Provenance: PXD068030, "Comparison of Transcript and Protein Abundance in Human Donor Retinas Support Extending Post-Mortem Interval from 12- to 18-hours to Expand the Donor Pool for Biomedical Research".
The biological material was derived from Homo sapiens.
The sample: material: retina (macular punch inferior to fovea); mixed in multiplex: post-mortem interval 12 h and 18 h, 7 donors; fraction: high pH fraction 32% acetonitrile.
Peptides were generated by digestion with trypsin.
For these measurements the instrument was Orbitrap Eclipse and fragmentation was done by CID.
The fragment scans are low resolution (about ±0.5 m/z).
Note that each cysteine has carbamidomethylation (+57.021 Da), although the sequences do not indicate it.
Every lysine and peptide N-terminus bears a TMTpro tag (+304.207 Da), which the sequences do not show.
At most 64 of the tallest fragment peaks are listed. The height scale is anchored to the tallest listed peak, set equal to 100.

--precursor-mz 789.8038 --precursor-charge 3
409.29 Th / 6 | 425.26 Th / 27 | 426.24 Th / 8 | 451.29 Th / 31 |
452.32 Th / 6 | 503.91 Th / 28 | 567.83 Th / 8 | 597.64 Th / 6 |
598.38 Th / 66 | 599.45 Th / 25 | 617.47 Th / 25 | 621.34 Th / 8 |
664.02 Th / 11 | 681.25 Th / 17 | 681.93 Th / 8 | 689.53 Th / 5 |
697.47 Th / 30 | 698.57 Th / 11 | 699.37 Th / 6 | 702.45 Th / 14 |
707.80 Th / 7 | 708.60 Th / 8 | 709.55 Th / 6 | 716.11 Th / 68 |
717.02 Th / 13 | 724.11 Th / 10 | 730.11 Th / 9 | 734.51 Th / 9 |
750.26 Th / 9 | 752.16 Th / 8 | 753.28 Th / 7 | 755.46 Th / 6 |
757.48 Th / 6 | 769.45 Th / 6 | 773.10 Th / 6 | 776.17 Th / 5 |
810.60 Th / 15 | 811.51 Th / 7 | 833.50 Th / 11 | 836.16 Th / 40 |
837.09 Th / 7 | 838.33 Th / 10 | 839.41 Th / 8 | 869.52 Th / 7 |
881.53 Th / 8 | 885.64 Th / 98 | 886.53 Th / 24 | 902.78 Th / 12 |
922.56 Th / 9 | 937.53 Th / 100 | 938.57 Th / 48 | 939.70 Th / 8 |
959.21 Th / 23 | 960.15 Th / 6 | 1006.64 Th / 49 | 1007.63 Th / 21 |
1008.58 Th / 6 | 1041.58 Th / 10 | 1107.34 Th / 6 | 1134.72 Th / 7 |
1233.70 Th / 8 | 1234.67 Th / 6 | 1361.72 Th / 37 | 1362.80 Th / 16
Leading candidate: SVFAEVPQAQPVLVFK
Est. probability: 99%
Modifications: only the fixed ones; Elemental formula: C100[13C]14H181N21[15N]4O28; Calculated monoisotopic mass: 2366.3859 Da; Precursor error: +1.5 ppm; Explained intensity: 71%; Backbone bonds with an ion: 9 of 15; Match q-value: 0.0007; Taxon: Homo sapiens; Precursor neutral mass: 2366.390 Da; Order not shown by the fragments: S1-E5, P7-A9
Annotation:
409.29 Th / 6 <none> | 425.26 Th / 27 <none> | 426.24 Th / 8 <none> | 451.29 Th / 31 <y1> |
452.32 Th / 6 <y1 isotope> | 503.91 Th / 28 <y6++> | 567.83 Th / 8 <y7++> | 597.64 Th / 6 <none> |
598.38 Th / 66 <y2> | 599.45 Th / 25 <y2 isotope> | 617.47 Th / 25 <b9++> | 621.34 Th / 8 <none> |
664.02 Th / 11 <none> | 681.25 Th / 17 <b10++> | 681.93 Th / 8 <none> | 689.53 Th / 5 <none> |
697.47 Th / 30 <y3> | 698.57 Th / 11 <y3 isotope> | 699.37 Th / 6 <none> | 702.45 Th / 14 <none> |
707.80 Th / 7 <none> | 708.60 Th / 8 <none> | 709.55 Th / 6 <none> | 716.11 Th / 68 <y10++> |
717.02 Th / 13 <none> | 724.11 Th / 10 <none> | 730.11 Th / 9 <b11++> | 734.51 Th / 9 <none> |
750.26 Th / 9 <none> | 752.16 Th / 8 <none> | 753.28 Th / 7 <none> | 755.46 Th / 6 <none> |
757.48 Th / 6 <none> | 769.45 Th / 6 <none> | 773.10 Th / 6 <none> | 776.17 Th / 5 <none> |
810.60 Th / 15 <y4> | 811.51 Th / 7 <y4 isotope> | 833.50 Th / 11 <none> | 836.16 Th / 40 <b13++> |
837.09 Th / 7 <none> | 838.33 Th / 10 <b5> | 839.41 Th / 8 <none> | 869.52 Th / 7 <none> |
881.53 Th / 8 <none> | 885.64 Th / 98 <b14++> | 886.53 Th / 24 <none> | 902.78 Th / 12 <none> |
922.56 Th / 9 <none> | 937.53 Th / 100 <b6> | 938.57 Th / 48 <b6 isotope> | 939.70 Th / 8 <none> |
959.21 Th / 23 <b15++> | 960.15 Th / 6 <none> | 1006.64 Th / 49 <y6> | 1007.63 Th / 21 <y6 isotope> |
1008.58 Th / 6 <none> | 1041.58 Th / 10 <none> | 1107.34 Th / 6 <none> | 1134.72 Th / 7 <y7> |
1233.70 Th / 8 <b9> | 1234.67 Th / 6 <b9 isotope> | 1361.72 Th / 37 <b10> | 1362.80 Th / 16 <b10 isotope>